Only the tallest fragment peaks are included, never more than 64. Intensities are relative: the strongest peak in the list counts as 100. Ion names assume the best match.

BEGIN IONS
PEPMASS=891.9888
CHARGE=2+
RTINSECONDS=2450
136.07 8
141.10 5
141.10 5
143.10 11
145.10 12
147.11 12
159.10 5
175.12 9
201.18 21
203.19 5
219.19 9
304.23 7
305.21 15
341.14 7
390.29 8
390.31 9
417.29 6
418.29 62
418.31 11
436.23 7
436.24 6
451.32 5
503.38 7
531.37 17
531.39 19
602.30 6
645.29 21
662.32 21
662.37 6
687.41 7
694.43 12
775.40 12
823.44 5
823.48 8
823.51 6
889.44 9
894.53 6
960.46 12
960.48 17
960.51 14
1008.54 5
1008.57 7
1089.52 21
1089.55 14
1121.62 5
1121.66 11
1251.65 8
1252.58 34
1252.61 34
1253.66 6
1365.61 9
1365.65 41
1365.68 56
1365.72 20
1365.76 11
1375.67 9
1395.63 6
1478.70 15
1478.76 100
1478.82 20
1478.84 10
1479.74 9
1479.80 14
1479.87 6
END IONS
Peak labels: 175.12 y1 +R; 436.23 y3 +NF; 662.32 y5 +PE; 775.40 y6 +L; 889.44 y7 +N; 960.48 y8 +A; 1089.52 y9 +E; 1252.61 y10 +Y; 1365.68 y11 +L; 418.29 b1 +(+304.21)-L; 531.37 b2 +L; 694.43 b3 +Y; 823.48 b4 +E; 894.53 b5 +A; 1008.57 b6 +N; 1121.66 b7 +L; 645.29 y5-NH3; 503.38 a2; 341.14 int. PEN; 136.07 imm. Y; 305.21 intact tag
Plausible peptides:
#1 (+304.21)-LLYEANLPENFR [99%]
Formula: C75[13C]7H127N20[15N]O23
Error: +0.6 ppm
Bond coverage: 9 of 11
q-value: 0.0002
Source protein: Arf-GAP domain-containing protein (SMAP1, A0ABI7XU89)
Position in protein: 96-107
Measured neutral mass: 1781.963 Da
Stretches of unproven order: P8-E9, N10-F11

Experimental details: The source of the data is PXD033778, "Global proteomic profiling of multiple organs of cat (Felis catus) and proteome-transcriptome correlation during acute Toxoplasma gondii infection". Organism(s): Felis catus. Sample details: time: 7 days post-infection. The peptides come from proteins digested with trypsin. Mass spectrometer used: TripleTOF 5600.